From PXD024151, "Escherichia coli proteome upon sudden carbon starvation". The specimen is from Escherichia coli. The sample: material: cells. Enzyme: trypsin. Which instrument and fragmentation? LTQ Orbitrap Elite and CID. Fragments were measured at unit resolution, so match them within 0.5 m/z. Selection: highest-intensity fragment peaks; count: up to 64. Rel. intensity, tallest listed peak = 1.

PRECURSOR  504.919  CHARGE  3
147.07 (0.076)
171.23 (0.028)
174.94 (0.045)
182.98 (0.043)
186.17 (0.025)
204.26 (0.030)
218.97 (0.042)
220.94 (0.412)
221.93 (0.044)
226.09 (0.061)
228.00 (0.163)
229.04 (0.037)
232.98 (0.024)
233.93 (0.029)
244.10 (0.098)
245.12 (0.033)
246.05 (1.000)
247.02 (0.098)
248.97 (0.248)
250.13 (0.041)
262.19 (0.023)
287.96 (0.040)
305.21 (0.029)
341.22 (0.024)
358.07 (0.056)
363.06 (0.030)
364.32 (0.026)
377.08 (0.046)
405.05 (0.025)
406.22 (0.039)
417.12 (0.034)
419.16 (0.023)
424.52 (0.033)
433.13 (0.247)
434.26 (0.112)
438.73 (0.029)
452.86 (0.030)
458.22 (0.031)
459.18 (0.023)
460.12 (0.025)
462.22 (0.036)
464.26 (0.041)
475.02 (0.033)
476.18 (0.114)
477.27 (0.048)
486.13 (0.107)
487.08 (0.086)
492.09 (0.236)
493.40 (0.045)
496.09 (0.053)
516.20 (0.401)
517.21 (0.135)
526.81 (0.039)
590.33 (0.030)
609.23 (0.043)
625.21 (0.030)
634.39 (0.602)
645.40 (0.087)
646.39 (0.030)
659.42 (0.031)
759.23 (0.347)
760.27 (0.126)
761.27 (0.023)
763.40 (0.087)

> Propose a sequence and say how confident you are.
(pyro)-QQGHRQWFTDVK (confidence 99%)

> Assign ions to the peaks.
[(147.07, "y1"), (228.00, "y2-H2O"), (246.05, "y2"), (590.33, "b5"), (634.39, "b10++")]

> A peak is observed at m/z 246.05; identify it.
Ion: y2. m/z: 246.05. Corresponds to the last 2 residues (VK), charge 1+.

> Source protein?
Large ribosomal subunit protein bL21 (rplU, P0AG49), residues 86 to 97.

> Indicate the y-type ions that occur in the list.
y1 and y2.